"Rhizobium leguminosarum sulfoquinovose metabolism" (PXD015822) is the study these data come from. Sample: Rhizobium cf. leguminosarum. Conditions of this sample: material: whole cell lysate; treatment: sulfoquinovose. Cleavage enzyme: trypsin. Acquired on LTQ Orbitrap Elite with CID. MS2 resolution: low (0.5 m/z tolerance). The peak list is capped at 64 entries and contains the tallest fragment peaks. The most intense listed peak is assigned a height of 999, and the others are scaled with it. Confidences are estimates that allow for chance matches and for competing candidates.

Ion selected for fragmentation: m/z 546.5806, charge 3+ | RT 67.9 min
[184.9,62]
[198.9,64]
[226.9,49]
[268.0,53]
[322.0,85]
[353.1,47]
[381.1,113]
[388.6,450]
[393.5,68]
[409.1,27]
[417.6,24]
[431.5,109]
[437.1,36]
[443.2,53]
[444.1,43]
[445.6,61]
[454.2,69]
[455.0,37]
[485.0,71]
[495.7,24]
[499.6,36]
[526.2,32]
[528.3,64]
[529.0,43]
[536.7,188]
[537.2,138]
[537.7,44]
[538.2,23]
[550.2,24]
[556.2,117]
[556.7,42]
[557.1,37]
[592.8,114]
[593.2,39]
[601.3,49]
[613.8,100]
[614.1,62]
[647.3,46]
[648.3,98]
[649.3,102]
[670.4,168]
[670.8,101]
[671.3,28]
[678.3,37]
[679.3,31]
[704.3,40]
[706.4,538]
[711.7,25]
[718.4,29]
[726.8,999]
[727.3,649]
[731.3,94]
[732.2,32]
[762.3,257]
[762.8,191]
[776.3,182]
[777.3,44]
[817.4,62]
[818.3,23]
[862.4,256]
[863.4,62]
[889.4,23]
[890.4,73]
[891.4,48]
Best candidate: DSYHEVMPEIDFR
ID confidence: 99%
Alternative assignments: none in contention
Elemental formula: C72H104N18O24S | Monoisotopic mass: 1636.7192 Da | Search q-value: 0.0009
Peak labels: 322.0 is y2, 388.6 is y6++, 431.5 is b7++, 437.1 is y3, 454.2 is y7++, 550.2 is y4, 601.3 is b10++, 718.4 is y11++, 731.3 is b6, 762.3 is y12++, 776.3 is y6, 777.3 is y6 isotope, 862.4 is b7, 863.4 is b7 isotope